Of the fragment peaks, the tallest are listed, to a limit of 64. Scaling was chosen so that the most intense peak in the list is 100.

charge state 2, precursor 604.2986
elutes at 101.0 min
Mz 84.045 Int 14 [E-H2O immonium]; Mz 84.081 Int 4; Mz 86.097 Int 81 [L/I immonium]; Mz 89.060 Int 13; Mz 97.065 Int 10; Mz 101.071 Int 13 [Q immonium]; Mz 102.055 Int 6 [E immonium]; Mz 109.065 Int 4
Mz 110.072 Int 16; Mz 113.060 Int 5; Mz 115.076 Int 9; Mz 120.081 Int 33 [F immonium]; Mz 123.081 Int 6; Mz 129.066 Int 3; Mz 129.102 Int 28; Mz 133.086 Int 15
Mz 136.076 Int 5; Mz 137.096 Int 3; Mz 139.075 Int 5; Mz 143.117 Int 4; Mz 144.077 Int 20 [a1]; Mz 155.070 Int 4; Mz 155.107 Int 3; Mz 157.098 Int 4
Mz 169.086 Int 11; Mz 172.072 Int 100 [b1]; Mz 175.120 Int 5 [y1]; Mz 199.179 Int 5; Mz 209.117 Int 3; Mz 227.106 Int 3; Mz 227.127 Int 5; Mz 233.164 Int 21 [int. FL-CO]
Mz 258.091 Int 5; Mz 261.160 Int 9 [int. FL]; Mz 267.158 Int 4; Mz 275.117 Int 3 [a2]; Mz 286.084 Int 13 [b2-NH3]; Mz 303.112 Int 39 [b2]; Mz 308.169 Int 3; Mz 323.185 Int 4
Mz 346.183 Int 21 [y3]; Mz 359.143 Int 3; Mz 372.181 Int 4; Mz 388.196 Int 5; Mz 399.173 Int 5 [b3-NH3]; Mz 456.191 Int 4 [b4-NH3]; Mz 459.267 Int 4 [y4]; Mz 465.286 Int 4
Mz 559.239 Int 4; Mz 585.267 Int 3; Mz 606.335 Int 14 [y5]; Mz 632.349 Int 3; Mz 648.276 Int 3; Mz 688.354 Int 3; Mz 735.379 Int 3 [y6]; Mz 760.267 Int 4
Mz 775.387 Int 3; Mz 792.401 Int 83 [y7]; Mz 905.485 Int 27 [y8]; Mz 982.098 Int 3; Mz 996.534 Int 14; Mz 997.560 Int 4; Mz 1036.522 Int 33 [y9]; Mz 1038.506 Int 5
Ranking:
1) (+43.01)-QMIGEFLGNR, firm
Modified residues: carbamylation on the N-terminus; Theoretical neutral mass: 1206.5815 Da; Mass error: +0.9 ppm; Measured neutral mass: 1206.583 Da

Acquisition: Species sampled: Homo sapiens. The sample: strain: U2OS; extract: His10-SUMO-2 conjugate purification (denaturing). The protease here was trypsin. Fragmentation used: HCD.